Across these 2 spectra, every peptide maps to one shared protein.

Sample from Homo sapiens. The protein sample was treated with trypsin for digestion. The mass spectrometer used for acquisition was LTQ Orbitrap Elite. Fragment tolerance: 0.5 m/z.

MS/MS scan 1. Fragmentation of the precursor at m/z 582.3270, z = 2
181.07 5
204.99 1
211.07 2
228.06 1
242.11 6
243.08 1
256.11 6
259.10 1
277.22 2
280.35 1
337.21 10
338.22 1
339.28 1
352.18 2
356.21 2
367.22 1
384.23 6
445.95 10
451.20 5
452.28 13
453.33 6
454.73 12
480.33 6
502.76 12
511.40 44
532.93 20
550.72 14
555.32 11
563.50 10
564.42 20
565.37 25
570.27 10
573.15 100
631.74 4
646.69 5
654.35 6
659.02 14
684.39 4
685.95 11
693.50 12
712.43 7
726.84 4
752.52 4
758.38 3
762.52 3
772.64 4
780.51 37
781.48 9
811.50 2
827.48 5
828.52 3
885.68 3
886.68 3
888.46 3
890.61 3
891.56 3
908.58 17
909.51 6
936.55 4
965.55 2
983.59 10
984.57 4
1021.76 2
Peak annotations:
181.07  y(1)
337.21  y(3)
452.28  y(4)
565.37  y(5)
693.50  y(6)
780.51  y(7)
908.58  y(8)
454.73  y(8)²⁺
511.40  y(9)²⁺
256.11  b(3)
384.23  b(4)
712.43  b(7)
827.48  b(8)
983.59  b(10)
762.52  y(7)-H2O
890.61  y(8)-H2O
891.56  y(8)-NH3
445.95  y(8)-H2O²⁺
367.22  b(4)-NH3
965.55  b(10)-H2O
684.39  a(7)
573.15  p-H2O²⁺
781.48  y(7) 13C
828.52  b(8) 13C
909.51  y(8) 13C
984.57  b(10) 13C
Shortlist:
1) AAIQSQLDGVR[Label:13C(6)]	very strong

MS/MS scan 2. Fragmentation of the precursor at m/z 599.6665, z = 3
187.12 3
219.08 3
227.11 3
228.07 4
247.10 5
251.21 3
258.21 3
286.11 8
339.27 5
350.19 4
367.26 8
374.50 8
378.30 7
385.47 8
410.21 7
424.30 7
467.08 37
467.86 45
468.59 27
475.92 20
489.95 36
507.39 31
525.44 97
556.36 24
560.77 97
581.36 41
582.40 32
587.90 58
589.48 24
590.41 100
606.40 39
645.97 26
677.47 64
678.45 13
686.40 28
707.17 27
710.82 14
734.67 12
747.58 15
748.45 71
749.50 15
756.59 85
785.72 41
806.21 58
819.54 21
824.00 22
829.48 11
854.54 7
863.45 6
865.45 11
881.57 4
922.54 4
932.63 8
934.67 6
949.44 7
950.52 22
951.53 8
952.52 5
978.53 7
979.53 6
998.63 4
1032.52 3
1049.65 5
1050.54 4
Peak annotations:
378.30  y(3)
507.39  y(4)
606.40  y(5)
677.47  y(6)
339.27  y(6)²⁺
748.45  y(7)
819.54  y(8)
410.21  y(8)²⁺
932.63  y(9)
467.08  y(9)²⁺
707.17  y(13)²⁺
756.59  y(14)²⁺
806.21  y(15)²⁺
187.12  b(2)
286.11  b(3)
865.45  b(8)
978.53  b(9)
489.95  b(9)²⁺
1049.65  b(10)
525.44  b(10)²⁺
560.77  b(11)²⁺
645.97  b(13)²⁺
710.82  b(14)²⁺
824.00  b(16)²⁺
589.48  y(5)-NH3
747.58  y(14)-H2O²⁺
367.26  b(4)-H2O
424.30  b(8)-H2O²⁺
1032.52  b(10)-NH3
258.21  a(3)
678.45  y(6) 13C
749.50  y(7) 13C
1050.54  b(10) 13C
Shortlist:
1) DAVVQHSQLAAAVENLK[Label:2H(4)]	very strong

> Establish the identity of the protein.
Exocyst complex component 3 (EXOC3, O60645).

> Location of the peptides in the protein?
AAIQSQLDGVR (49-59), DAVVQHSQLAAAVENLK (101-117).

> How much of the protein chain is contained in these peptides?
Covered: 28 of 745 residues = 4%.